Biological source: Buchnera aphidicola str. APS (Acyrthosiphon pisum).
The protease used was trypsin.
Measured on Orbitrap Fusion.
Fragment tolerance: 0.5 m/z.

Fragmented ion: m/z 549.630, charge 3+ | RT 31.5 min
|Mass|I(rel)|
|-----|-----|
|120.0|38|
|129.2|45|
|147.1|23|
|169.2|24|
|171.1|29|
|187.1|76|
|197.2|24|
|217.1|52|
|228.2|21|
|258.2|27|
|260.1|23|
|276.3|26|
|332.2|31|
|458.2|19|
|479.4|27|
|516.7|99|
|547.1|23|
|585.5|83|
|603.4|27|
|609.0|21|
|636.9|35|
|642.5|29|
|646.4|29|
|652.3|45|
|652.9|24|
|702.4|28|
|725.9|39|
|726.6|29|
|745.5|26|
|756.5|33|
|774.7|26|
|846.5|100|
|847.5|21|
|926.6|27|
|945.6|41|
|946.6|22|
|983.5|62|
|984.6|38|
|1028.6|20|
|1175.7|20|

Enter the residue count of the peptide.
Residues: 15.

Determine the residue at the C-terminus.
It is lysine (K).

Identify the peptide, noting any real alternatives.
VPFSGDVVTVVRDEK
Confidence in the match: firm, 99%

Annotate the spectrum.
| m/z | ion |
|---|---|
| 120.0 | F immonium |
| 129.2 | y1-H2O+ |
| 147.1 | y1+ |
| 169.2 | a2+ |
| 197.2 | b2+ |
| 258.2 | y2-H2O+ |
| 276.3 | y2+ |
| 516.7 | y14+++ |
| 603.4 | b6+ |
| 609.0 | y11++ |
| 646.4 | y5+ |
| 652.3 | y12++ |
| 702.4 | b7+ |
| 725.9 | y13++ |
| 745.5 | y6+ |
| 774.7 | y14++ |
| 846.5 | y7+ |
| 847.5 | y7+ isotope |
| 945.6 | y8+ |
| 946.6 | y8+ isotope |

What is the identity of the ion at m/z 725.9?
The identity of the m/z 725.9 peak is y13++: the last 13 residues (FSGDVVTVVRDEK), charge 2+.